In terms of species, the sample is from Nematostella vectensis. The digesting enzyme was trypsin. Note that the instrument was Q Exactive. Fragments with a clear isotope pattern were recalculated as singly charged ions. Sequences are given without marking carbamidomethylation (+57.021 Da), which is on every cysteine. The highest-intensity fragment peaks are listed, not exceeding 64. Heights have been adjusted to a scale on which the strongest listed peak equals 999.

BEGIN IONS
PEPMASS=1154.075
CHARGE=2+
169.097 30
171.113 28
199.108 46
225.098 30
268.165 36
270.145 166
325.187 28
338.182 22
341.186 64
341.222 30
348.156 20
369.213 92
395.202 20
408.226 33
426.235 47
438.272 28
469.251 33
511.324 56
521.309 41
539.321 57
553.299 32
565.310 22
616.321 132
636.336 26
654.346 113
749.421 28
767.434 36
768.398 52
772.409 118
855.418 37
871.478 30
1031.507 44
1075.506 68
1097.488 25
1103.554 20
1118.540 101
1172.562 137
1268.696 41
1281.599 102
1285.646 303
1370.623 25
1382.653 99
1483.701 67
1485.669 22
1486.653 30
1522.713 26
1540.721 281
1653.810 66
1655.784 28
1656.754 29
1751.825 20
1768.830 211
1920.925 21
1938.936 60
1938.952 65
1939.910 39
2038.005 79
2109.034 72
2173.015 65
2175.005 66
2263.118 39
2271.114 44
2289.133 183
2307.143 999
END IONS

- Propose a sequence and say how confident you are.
  TPAVGIDLGTTYSCVGVFQHGK 99%

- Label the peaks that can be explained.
  469.251: y4 | 616.321: y5 | 772.409: y7 | 871.478: y8 | 1031.507: y9 | 1118.540: y10 | 1281.599: y11 | 1382.653: y12 | 1483.701: y13 | 1540.721: y14 | 1653.810: y15 | 1768.830: y16 | 1938.936: y18 | 2038.005: y19 | 2109.034: y20 | 1103.554: y21++ | 199.108: b2 | 270.145: b3 | 369.213: b4 | 426.235: b5 | 539.321: b6 | 654.346: b7 | 767.434: b8 | 1522.713: y14-H2O | 1920.925: y18-H2O | 408.226: b5-H2O | 521.309: b6-H2O | 636.336: b7-H2O | 749.421: b8-H2O | 171.113: a2 | 511.324: a6 | 2307.143: precursor | 169.097: internal PA | 268.165: internal PAV | 325.187: internal PAVG | 438.272: internal PAVGI | 553.299: internal PAVGID

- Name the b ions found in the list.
  b2, b3, b4, b5, b6, b7 and b8.

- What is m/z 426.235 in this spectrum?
  mz=426.235; ion=b5; description=the first 5 residues (TPAVG), charge 1+

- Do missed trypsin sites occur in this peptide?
  Missed cleavages: none.

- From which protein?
  Uncharacterized protein (NEMVEDRAFT_v1g189485, A7SG65), residues 4 to 25.